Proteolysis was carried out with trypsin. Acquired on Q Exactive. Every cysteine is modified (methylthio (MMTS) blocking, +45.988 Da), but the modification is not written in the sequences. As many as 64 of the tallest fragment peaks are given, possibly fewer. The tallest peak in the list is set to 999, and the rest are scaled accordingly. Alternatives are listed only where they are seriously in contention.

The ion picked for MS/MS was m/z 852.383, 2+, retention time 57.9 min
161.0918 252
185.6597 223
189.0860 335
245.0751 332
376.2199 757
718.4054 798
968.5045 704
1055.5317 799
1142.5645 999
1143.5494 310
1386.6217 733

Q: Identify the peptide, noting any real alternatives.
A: STEDESSSYTQLTQK
Confidence: secure

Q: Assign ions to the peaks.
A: 376.2199 y3; 718.4054 y6; 968.5045 y8; 1055.5317 y9; 1142.5645 y10; 1386.6217 y12; 189.0860 b2; 161.0918 a2; 245.0751 internal-ED

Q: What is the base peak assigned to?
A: m/z 1142.5645 is assigned as y10, that is, the last 10 residues (SSSYTQLTQK), charge 1+.

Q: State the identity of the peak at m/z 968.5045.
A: m/z 968.5045 = y8; the last 8 residues (SYTQLTQK), charge 1+.

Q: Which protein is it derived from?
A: pH-response regulator protein palF/RIM8 (RIM8, P53179), residues 226 to 240.